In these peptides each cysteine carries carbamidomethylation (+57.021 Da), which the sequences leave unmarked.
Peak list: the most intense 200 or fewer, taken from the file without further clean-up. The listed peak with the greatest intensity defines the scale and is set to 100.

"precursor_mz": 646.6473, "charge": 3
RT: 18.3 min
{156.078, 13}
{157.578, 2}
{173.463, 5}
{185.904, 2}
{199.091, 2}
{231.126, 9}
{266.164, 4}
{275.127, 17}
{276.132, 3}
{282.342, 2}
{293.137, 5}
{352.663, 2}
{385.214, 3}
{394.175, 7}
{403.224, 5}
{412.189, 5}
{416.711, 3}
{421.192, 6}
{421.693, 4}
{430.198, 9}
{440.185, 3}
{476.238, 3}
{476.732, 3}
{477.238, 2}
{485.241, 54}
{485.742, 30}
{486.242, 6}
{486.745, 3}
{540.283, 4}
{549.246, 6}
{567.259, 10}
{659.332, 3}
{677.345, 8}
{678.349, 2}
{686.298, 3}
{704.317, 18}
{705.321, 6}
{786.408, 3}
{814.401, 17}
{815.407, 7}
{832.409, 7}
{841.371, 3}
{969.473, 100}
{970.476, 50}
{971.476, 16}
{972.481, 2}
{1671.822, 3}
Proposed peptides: no peptide assigned
Measured neutral mass: 1936.920 Da

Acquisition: organism=Homo sapiens. Recorded for this sample: strain: Huh7.5; material: hepatoma cells; treatment: transfected with eYFP-ATZ; extract: GFP-Trap pull-down of eYFP-ATZ. For digestion, trypsin was used. Tandem mass spectra were obtained by HCD.